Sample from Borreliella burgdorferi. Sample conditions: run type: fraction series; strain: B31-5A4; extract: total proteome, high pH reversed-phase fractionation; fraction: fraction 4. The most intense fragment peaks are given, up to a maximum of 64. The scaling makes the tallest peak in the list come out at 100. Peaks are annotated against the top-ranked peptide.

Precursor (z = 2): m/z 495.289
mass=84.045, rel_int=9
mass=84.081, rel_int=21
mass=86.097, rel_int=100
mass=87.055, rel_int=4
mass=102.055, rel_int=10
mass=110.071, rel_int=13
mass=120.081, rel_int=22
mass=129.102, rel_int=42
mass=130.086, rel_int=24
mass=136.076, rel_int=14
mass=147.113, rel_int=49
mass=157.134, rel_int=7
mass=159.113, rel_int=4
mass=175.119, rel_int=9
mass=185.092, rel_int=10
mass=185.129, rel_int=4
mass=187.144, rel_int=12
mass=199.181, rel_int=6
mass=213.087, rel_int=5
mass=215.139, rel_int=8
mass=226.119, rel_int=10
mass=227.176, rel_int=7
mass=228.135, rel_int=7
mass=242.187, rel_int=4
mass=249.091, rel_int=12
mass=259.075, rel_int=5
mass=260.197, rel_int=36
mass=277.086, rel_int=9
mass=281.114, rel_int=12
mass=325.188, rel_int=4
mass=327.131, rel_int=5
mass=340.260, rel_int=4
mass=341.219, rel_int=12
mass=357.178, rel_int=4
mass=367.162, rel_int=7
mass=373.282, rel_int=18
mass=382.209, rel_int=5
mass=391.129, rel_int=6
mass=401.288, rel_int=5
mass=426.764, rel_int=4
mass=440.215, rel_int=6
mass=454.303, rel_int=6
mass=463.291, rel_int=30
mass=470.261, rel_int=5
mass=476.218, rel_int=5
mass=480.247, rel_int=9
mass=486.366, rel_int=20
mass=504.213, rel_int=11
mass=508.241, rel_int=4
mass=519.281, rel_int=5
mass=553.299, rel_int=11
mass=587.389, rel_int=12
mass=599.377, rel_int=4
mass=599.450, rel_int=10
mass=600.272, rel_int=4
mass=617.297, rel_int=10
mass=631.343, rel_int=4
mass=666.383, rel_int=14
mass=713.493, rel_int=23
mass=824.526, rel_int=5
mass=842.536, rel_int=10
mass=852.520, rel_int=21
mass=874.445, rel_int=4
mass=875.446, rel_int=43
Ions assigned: 147.11 is y1 +K; 260.20 is y2 +I; 373.28 is y3 +I; 486.37 is y4 +L; 599.45 is y5 +I; 713.49 is y6 +N; 842.54 is y7 +E; 277.09 is b2 +M[+15.9949]E; 391.13 is b3 +N; 504.21 is b4 +I; 617.30 is b5 +L; 129.10 is y1-H2O; 130.09 is y1-NH3; 242.19 is y2-H2O; 824.53 is y7-H2O; 213.09 is b2-CH4SO; 259.08 is b2-H2O; 327.13 is b3-CH4SO; 440.22 is b4-CH4SO; 553.30 is b5-CH4SO; 600.27 is b5-NH3; 666.38 is b6-CH4SO; 249.09 is a2; 476.22 is a4; 463.29 is p-CH4SO++; 199.18 is internal IL-CO; 227.18 is internal IL; 228.14 is internal NI; 340.26 is internal ILI; 341.22 is internal NIL; 357.18 is internal ENI; 454.30 is internal NILI; 470.26 is internal ENIL; 84.05 is imm(E-H2O); 84.08 is imm(K-NH3); 86.10 is imm(L/I); 87.06 is imm(N); 102.06 is imm(E)
Peptide call: M[+15.9949]ENILIIK
Confidence: 99%
Also possible: n/a
Modified residues: oxidation on M1
Elemental formula: C44H80N10O13S
Intensity explained: 69%
Observed mass: 988.563 Da